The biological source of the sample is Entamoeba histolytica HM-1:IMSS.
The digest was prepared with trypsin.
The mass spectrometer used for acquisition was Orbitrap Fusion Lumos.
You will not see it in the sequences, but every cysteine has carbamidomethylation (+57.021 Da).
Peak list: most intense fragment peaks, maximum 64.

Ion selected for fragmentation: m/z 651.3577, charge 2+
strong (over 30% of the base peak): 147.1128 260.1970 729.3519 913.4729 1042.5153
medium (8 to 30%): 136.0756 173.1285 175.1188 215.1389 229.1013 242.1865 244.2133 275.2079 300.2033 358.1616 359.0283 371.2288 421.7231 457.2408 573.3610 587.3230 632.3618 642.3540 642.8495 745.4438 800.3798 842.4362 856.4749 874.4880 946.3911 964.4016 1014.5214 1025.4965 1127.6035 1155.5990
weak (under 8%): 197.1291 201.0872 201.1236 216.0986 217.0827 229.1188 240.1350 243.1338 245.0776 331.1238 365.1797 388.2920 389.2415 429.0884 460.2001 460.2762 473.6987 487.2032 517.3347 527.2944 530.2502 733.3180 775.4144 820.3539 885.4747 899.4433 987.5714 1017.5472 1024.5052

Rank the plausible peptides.
QRLESDIAELK (0.99)

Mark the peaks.
y1	147.11
AE internal	201.09
DI-28 internal	201.12
LE-28 internal	215.14
ES internal	217.08
DI internal	229.12
y2-18	242.19
LE internal	243.13
y2	260.20
b6^2+	365.18
y3-18	371.23
y3	389.24
b7^2+	421.72
b8^2+	457.24
y4	460.28
b4	527.29
y5	573.36
y10^2+	587.32
prec-18^2+	642.35
prec-17^2+	642.85
b6	729.35
y7	775.41
b7	842.44
a8	885.47
b8	913.47
a9	1014.52
y9	1017.55
b9-18	1024.51
b9-17	1025.50
b9	1042.52
a10	1127.60
b10	1155.60

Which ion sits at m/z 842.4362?
For m/z 842.4362, the assignment is b7: the first 7 residues (QRLESDI), charge 1+.